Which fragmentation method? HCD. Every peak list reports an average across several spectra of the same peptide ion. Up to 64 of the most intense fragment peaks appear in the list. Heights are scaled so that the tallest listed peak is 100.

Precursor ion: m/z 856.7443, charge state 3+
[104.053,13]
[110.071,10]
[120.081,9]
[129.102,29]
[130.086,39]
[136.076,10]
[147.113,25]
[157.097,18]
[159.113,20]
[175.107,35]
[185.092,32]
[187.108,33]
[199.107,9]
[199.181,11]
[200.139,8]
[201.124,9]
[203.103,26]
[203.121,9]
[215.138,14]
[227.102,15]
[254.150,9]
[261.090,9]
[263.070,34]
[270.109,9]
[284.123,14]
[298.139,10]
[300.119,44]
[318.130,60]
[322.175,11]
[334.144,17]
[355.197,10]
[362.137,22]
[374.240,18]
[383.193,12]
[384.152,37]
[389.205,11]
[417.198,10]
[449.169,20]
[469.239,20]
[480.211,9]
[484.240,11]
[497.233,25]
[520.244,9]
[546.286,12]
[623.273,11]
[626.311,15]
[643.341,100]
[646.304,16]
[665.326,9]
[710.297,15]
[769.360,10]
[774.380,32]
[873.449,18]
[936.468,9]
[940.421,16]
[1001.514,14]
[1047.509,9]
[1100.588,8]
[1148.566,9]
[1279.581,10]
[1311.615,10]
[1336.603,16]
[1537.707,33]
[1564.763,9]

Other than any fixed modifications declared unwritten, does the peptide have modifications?
Yes, it is modified: a sodium ion in place of a proton on E15.

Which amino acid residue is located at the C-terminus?
Residue: lysine (K).

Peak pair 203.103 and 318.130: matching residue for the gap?
Here the gap is 115.027, a match for aspartate (D) with its residue mass of 115.027.

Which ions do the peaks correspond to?
104.05 = imm. M | 129.10 = y(1)-18 | 130.09 = y(1)-17 | 147.11 = y(1) | 157.10 = internal GV | 175.11 = a(2) | 185.09 = b(2)-18 | 199.11 = internal PE-28 | 201.12 = internal VT | 203.10 = b(2) | 215.14 = internal TI | 227.10 = internal PE | 270.11 = internal PGD | 284.12 = internal PEG | 300.12 = b(3)-18 | 318.13 = b(3) | 322.18 = y(6)(2+) | 374.24 = y(3) | 383.19 = internal PEGV | 384.15 = internal PGDN | 389.21 = a(4) | 417.20 = b(4) | 497.23 = internal PGDNI | 546.29 = y(5) | 626.31 = y(6)-17 | 643.34 = y(6) | 769.36 = y(14)(2+) | 774.38 = y(7) | 873.45 = y(8) | 1311.62 = y(12) | 1537.71 = y(14)

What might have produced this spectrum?
TTDVTGTIELPEGVEMVMPGDNIK plus a sodium ion in place of a proton (+21.982 Da), site not determined 99%